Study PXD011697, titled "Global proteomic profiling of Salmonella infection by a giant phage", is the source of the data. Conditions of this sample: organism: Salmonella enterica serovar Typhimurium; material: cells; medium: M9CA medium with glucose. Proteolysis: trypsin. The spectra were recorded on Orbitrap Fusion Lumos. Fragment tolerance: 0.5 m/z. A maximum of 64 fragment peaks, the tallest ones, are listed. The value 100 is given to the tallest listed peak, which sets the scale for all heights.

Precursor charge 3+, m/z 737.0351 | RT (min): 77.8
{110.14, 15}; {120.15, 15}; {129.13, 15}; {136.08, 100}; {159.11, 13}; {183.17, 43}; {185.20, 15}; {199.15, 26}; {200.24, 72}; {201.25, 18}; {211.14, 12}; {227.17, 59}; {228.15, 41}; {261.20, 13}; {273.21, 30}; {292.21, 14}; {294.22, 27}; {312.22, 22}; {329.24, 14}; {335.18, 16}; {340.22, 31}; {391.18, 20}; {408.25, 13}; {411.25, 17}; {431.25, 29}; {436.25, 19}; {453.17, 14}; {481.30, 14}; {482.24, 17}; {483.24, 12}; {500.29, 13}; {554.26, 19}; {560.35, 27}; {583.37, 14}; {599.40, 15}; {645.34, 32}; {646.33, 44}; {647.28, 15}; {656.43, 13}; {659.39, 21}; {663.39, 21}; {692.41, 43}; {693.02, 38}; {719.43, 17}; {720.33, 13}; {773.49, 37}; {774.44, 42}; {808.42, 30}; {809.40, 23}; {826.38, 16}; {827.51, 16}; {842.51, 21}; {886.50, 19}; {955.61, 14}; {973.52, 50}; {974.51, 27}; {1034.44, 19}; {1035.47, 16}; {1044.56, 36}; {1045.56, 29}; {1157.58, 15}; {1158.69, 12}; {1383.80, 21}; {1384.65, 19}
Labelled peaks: imm(H) (110.14); imm(F) (120.15); y1-H2O (129.13); imm(Y) (136.08); a2 (200.24); b2-NH3 (211.14); y2 (294.22); b3-NH3 (312.22); b3 (329.24); y3 (431.25); b5-H2O (482.24); b5 (500.29); y4 (560.35); b10++ (583.37); b6-H2O (645.34); b6-NH3 (646.33); b6-NH3 isotope (647.28); y5 (659.39); b6 (663.39); y12++ (692.41); y6 (773.49); b7-H2O (808.42); b7 (826.38); y7 (886.50); y8-H2O (955.61); y8 (973.52); y8 isotope (974.51); b9-H2O (1034.44); y9 (1044.56); y9 isotope (1045.56); y10 (1157.58); y10 isotope (1158.69); y12 (1383.80); y12 isotope (1384.65)
Proposed sequence: QVTGNYYPELASLNVEHFK
Posterior probability: 99%
Elemental formula: C101H149N25O31 | Calculated monoisotopic mass: 2208.0851 Da | Precursor error: -0.8 ppm | Share of listed intensity explained: 58% | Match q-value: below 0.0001 | Observed mass: 2208.083 Da | Order not fixed by the main ion series: Q1-T3, G4-N5, P8-E9, F18-K19